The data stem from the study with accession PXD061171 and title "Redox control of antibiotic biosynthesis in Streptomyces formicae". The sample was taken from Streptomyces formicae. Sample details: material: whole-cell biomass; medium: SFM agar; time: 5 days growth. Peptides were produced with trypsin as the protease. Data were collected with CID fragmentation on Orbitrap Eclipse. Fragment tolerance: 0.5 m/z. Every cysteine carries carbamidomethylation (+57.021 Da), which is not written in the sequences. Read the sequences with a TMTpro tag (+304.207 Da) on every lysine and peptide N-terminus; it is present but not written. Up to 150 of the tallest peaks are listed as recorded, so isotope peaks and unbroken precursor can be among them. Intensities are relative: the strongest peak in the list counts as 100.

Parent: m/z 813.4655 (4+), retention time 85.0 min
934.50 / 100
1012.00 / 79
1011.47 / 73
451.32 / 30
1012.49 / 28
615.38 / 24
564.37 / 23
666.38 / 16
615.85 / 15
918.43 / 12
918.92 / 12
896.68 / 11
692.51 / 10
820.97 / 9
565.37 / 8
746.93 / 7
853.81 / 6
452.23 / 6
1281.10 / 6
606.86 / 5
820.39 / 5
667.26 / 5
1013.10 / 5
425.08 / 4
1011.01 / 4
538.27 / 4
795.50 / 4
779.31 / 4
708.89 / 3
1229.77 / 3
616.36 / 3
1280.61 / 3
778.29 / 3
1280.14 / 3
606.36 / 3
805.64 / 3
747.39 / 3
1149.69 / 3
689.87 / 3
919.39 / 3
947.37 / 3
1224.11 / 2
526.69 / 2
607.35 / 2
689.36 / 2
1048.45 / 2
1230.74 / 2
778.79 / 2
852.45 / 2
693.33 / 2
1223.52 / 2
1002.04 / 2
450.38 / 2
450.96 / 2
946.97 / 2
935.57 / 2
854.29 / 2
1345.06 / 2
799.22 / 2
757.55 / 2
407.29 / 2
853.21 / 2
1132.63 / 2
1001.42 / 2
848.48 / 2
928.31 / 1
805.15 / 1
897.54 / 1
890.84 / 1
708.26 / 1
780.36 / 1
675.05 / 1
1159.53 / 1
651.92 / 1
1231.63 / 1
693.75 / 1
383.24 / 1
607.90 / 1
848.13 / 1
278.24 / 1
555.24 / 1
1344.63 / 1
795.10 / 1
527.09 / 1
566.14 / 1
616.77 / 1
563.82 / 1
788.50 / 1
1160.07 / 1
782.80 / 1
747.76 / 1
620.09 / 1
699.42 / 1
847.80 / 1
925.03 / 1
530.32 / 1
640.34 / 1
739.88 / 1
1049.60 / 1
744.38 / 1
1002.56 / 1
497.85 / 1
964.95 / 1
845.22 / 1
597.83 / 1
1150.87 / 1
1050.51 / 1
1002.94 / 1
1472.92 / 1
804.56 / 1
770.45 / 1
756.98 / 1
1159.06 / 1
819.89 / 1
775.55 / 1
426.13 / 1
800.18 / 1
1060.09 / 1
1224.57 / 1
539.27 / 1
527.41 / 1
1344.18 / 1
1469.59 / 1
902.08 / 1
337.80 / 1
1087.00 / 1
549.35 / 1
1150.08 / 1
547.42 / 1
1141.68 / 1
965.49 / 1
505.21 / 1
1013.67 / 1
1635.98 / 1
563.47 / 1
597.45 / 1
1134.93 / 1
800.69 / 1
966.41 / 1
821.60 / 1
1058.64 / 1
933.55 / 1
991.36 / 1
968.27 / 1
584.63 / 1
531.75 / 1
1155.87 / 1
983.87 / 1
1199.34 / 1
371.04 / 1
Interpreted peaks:
mz,ion
451.32,y1 +K
564.37,y2 +I
692.51,y3 +Q
805.64,y4 +L
934.50,y5 +E
1229.77,y8 +PPT
615.38,y8(2+)
1149.69,b5
689.36,b7(2+) +EV
746.93,b8(2+) +D
820.39,b9(2+) +F
918.43,b11(2+) +PV
947.37,b12(2+) +G
1012.00,b13(2+) +E
1280.14,b18(2+)
452.23,y1 M+1
565.37,y2 M+1
693.33,y3 M+1
935.57,y5 M+1
1230.74,y8 M+1
Match: SIDKPEVDFPVGEPPTELQIK
How sure: 0.99
Calculated mass: 3249.8318 Da
Share of listed intensity explained: 49%
Cleavages seen: 12 of 20
Protein match: Peptidyl-prolyl cis-trans isomerase (KY5_1440c, A0A291Q4K1)
Protein's organism: Streptomyces formicae
Measured neutral mass: 3249.833 Da